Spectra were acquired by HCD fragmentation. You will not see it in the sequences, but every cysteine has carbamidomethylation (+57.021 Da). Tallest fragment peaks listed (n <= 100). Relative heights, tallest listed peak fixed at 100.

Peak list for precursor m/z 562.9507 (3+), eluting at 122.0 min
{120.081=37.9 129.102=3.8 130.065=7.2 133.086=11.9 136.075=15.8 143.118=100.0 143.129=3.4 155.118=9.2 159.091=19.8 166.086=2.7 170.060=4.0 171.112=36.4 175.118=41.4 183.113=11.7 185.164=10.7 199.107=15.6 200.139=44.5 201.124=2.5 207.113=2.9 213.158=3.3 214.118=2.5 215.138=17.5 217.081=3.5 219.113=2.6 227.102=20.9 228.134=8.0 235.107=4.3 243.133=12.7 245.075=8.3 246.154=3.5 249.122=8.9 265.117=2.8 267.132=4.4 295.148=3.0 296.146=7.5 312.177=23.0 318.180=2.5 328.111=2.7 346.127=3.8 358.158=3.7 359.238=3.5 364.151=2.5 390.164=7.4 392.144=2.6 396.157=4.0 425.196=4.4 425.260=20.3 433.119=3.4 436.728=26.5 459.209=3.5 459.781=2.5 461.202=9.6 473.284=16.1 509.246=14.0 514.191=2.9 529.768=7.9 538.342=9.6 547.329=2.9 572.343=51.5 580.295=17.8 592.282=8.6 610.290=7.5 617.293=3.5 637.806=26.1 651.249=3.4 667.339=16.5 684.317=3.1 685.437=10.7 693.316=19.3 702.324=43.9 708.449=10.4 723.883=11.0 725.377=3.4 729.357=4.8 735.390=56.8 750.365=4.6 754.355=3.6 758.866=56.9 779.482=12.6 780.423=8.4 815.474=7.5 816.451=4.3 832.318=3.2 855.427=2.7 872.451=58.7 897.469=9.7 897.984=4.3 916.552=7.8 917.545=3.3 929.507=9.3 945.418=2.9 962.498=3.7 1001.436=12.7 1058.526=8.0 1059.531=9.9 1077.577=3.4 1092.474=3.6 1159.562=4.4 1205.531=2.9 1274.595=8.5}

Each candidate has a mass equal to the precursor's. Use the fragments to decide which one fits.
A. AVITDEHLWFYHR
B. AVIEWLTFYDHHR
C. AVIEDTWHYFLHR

Candidate C.

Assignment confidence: 99%
What each peak is: 143.118 -> a2 | 872.451 -> y6 | 758.866 -> y11 2+ | 735.390 -> y5 | 702.324 -> y10 2+ | 175.118 -> y1 | 120.081 -> imm. F | 171.112 -> b2 | 436.728 -> y6 2+ | 637.806 -> y9 2+ | 312.177 -> y2 | 425.260 -> y3 | 159.091 -> imm. W | 693.316 -> y10-H2O 2+ | 580.295 -> y8 2+ | 215.138 -> int(IE-CO) | 136.075 -> imm. Y | 243.133 -> int(IE) | 185.164 -> int(VI-CO) | 1059.531 -> y7 isotope | 1274.595 -> y9 | 245.075 -> int(ED) | 1058.526 -> y7 | 529.768 -> y7 2+ | 358.158 -> int(IED) | 217.081 -> int(DT) | 459.209 -> int(IEDT) | 213.158 -> int(VI) | 295.148 -> y2-NH3 | 855.427 -> y6-NH3
Likely also present: NLPEYALLCQEHAAVLLHR (4+, m/z 562.55): 228.134 -> b2 | 538.342 -> y4 | 617.293 -> b5 | 708.449 -> y6 | 779.482 -> y7